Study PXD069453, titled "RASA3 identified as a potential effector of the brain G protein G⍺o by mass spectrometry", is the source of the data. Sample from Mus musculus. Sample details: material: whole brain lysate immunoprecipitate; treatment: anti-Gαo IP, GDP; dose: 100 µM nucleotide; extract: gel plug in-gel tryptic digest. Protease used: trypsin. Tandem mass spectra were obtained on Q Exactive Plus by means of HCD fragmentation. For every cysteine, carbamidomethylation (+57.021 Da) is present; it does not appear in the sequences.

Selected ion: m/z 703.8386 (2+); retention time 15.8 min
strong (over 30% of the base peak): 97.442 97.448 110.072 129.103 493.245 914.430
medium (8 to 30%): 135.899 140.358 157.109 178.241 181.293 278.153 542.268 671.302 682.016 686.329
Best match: RQQEEKDSQMK - probable
Modifications: none; Chemical formula: C55H95N19O22S; Calculated monoisotopic mass: 1405.6620 Da; Precursor error: +0.5 ppm; Bonds covered: 4 of 10; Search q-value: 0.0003; Source protein: RAS protein activator like 2 (Rasal2, E9PW37); Stretches of unproven order: R1-E4, K6-D7, S8-Q9, M10-K11
Fragment ions: 278.153: y_2+, 493.245: y_4+, 542.268: b_4+, 671.302: b_5+, 914.430: b_7+, 129.103: y_1-H2O+